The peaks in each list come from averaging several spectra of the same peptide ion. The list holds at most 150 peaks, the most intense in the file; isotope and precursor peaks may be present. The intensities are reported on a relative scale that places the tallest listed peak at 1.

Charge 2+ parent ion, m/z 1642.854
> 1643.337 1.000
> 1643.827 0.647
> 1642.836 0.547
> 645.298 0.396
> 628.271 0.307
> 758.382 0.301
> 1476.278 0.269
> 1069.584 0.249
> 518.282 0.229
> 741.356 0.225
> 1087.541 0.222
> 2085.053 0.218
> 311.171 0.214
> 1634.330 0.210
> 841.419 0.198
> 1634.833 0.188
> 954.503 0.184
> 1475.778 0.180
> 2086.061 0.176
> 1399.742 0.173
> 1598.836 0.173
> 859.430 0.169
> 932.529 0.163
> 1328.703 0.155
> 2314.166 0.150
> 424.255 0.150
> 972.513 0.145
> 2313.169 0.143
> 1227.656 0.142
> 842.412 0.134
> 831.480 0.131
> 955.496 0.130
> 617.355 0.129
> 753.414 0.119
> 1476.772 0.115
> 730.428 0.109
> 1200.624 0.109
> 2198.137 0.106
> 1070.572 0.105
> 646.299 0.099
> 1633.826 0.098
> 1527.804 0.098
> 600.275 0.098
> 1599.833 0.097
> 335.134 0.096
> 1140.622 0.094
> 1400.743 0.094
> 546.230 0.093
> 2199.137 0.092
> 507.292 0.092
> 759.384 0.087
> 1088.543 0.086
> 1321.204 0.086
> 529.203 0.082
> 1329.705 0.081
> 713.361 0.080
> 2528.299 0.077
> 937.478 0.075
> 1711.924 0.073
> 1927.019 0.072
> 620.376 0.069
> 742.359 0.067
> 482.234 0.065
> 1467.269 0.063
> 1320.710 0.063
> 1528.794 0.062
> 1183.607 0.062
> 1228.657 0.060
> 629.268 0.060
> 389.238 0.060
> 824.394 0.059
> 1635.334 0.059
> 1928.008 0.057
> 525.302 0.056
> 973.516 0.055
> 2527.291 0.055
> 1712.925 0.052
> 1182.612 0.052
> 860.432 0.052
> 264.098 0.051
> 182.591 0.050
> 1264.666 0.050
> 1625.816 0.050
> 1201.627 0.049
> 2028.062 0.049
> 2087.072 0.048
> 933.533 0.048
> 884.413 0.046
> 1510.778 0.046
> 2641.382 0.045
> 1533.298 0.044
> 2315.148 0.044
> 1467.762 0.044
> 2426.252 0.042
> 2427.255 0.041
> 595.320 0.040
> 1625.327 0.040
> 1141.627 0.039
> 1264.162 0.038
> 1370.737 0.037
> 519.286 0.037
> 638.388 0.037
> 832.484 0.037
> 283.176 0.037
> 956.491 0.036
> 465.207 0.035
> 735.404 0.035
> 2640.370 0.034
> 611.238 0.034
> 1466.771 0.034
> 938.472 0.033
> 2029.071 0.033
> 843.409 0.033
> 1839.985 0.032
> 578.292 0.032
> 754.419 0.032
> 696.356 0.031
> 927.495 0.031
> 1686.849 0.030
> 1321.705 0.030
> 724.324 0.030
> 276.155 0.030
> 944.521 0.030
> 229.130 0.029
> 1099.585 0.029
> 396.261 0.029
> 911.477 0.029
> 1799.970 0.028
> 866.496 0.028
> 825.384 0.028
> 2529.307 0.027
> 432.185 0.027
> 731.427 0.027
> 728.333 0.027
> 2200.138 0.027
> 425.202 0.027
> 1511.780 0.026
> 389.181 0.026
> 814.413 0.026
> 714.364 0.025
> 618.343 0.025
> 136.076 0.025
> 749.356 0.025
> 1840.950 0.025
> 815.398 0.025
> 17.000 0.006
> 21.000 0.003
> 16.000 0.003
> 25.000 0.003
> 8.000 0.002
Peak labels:
imm. Y	136.076
y2+	276.155
internal PNV	311.171
b3+	335.134
y3+	389.238
internal PNVL	424.255
b4+	432.185
y4+	518.282
y4+ iso1	519.286
internal PNVLT	525.302
b5-NH3+	529.203
b5+	546.230
y5+	617.355
b6-NH3+	628.271
b6-NH3+ iso1	629.268
internal PNVLTI	638.388
b6+	645.298
b6+ iso1	646.299
y6+	730.428
y6+ iso1	731.427
b7-NH3+	741.356
b7-NH3+ iso1	742.359
b7+	758.382
b7+ iso1	759.384
y7+	831.480
y7+ iso1	832.484
b8-H2O+	841.419
b8-NH3+	842.412
b8-NH3+ iso1	843.409
b8+	859.430
b8+ iso1	860.432
y17-H2O++	911.477
y8+	932.529
y8+ iso1	933.533
a9+	944.521
b9-H2O+	954.503
b9-H2O+ iso1	955.496
b9-H2O+ iso2	956.491
b9+	972.513
b9+ iso1	973.516
y9+	1069.584
y9+ iso1	1070.572
b10+	1087.541
b10+ iso1	1088.543
y21++	1099.585
y10+	1140.622
y10+ iso1	1141.627
b11-H2O+	1182.612
b11-NH3+	1183.607
b11+	1200.624
b11+ iso1	1201.627
y11+	1227.656
y11+ iso1	1228.657
y24++	1264.162
y24++ iso1	1264.666
y25++	1320.710
y25++ iso1	1321.204
y25++ iso2	1321.705
y12+	1328.703
y12+ iso1	1329.705
y13+	1399.742
y13+ iso1	1400.743
y28-H2O++	1466.771
y28-H2O++ iso1	1467.269
y28-H2O++ iso2	1467.762
y28++	1475.778
y28++ iso1	1476.278
y28++ iso2	1476.772
y14-NH3+	1510.778
y14-NH3+ iso1	1511.780
y14+	1527.804
y14+ iso1	1528.794
y15+	1598.836
y15+ iso1	1599.833
prec-H2O++	1633.826
prec-H2O++ iso1	1634.330
prec-H2O++ iso2	1634.833
prec-H2O++ iso3	1635.334
prec++	1642.836
prec++ iso1	1643.337
prec++ iso2	1643.827
b16+	1686.849
y16+	1711.924
y16+ iso1	1712.925
y17+	1839.985
y18+	1927.019
y18+ iso1	1928.008
y19+	2028.062
y19+ iso1	2029.071
y20+	2085.053
y20+ iso1	2086.061
y20+ iso2	2087.072
y21+	2198.137
y21+ iso1	2199.137
y21+ iso2	2200.138
y22+	2313.169
y22+ iso1	2314.166
y22+ iso2	2315.148
y23+	2426.252
y23+ iso1	2427.255
y24+	2527.291
y24+ iso1	2528.299
y24+ iso2	2529.307
y25+	2640.370
y25+ iso1	2641.382
Potential peptides:
#1 YGNPNVLTIDIGTSQLAQATSAHTTLVEIEK (high, 99%)
PTMs: none
Elemental formula: C143H234N38O50
Theoretical neutral mass: 3283.6936 Da
Explained intensity: 88%
Cleavages seen: 27 of 30
Protein match: Trimethylamine-N-oxide reductase 1 (torA, P33225)
Order not shown by the fragments: Y1-N3, E30-K31

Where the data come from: The origin of the sample is Escherichia coli. Fragmentation used: HCD.